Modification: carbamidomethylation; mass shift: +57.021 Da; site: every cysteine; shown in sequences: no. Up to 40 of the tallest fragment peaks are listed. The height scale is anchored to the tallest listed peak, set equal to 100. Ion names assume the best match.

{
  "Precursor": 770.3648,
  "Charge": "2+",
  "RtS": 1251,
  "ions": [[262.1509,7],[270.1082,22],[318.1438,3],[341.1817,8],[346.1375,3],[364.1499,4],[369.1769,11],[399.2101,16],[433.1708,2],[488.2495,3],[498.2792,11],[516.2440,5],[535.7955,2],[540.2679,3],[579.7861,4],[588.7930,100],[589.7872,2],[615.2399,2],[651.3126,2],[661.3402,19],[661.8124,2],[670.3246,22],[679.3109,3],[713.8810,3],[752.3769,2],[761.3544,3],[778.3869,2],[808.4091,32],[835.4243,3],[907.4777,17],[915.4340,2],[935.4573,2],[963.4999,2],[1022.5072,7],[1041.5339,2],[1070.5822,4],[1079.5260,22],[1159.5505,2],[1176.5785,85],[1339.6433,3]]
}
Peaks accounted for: 588.79 [y10++], 1176.58 [y10+], 808.41 [y6+], 670.32 [y11++], 1079.53 [y9+], 270.11 [PGD internal], 661.34 [y5+], 907.48 [y7+], 399.21 [y3+], 498.28 [y4+], 369.18 [PGDV internal], 262.15 [y2+], 1022.51 [y8+], 516.24 [PGDVF internal], 364.15 [b3+], 579.79 [y10-H2O++], 761.35 [precursor-H2O++], 318.14 [YPG internal], 679.31 [PGDVFY internal], 1339.64 [y11+], 540.27 [y9++], 346.14 [b3-H2O+], 433.17 [YPGD internal], 1159.55 [y10-NH3+], 661.81 [y11-NH3++], 615.24 [b6-H2O+]
Peptide: EAYPGDVFYVHSR, probability 0.99
Mods: none
Formula: C71H98N18O21
Calculated mass: 1538.7154 Da
Matched intensity: 91%
Bonds covered: 10 of 12
Measured neutral mass: 1538.715 Da
Order not fixed by the main ion series: E1-A2, S12-R13

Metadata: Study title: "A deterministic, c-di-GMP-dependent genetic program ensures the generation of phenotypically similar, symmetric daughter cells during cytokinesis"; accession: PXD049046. The sample analysed here came from Myxococcus xanthus. Sample details: material: cells; treatment: biotin 100 µM and cephalexin 35 µg/ml; time: 4 h; medium: 1% CTT liquid medium; extract: streptavidin enrichment of biotinylated proteins, on-bead tryptic digest. The protease used was trypsin. The instrument in this experiment was Orbitrap Exploris 480; ions were fragmented by HCD.